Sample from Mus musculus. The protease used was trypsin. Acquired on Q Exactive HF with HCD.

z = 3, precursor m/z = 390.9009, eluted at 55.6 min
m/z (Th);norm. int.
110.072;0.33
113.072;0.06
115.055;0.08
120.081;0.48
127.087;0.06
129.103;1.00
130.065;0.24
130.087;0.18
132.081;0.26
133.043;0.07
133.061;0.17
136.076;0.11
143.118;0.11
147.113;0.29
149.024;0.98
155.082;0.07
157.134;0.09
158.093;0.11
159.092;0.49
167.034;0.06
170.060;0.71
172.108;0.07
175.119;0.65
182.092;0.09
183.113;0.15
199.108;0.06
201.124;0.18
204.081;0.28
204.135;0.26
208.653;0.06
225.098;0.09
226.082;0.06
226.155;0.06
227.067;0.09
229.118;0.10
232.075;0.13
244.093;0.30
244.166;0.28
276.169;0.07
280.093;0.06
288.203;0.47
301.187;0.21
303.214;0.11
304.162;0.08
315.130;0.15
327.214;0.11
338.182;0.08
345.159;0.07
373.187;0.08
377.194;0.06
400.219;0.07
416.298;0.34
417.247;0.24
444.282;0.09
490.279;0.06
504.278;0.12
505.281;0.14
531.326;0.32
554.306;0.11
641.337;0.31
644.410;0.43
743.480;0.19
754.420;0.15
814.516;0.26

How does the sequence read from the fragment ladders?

Precursor record: m/z 390.9009 | charge 3+ | neutral mass 1169.681 Da.

The y series goes from the C-terminus, and its starting value is water plus a proton (19.018):
y1 175.119: +156.101 = R
y2 303.214: +128.095 = K
y3 416.298: +113.084 = L/I
y4 531.326: +115.028 = D
y5 644.410: +113.084 = L/I
y6 743.480: +99.070 = V
y7 814.516: +71.036 = A
Subtracting the last y ion from MH+: 356.17 = residues left unassigned

That gives <gap 356.17>AVLDLKR; these steps do not settle the rest. L = Leu or Ile.

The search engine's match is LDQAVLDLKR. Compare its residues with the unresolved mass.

Gap 356.17 -> LDQ (356.170)
Total: 1169.677 Da calculated, 1169.681 Da from the precursor.

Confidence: 99%
Identified fragments:
y1-NH3+: 158.09
y1+: 175.12
a2+: 201.12
y3++: 208.65
b2+: 229.12
y2+: 303.21
internal DQA: 315.13
y3+: 416.30
b9-NH3++: 490.28
y4+: 531.33
y5+: 644.41
y6+: 743.48
y7+: 814.52
Probable co-eluting peptide: WC[Carbamidomethyl]ALSHLER, 3+, precursor 391.20. Ions: y2+ 304.16, y3+ 417.25, y4+ 554.31, y5+ 641.34, y6+ 754.42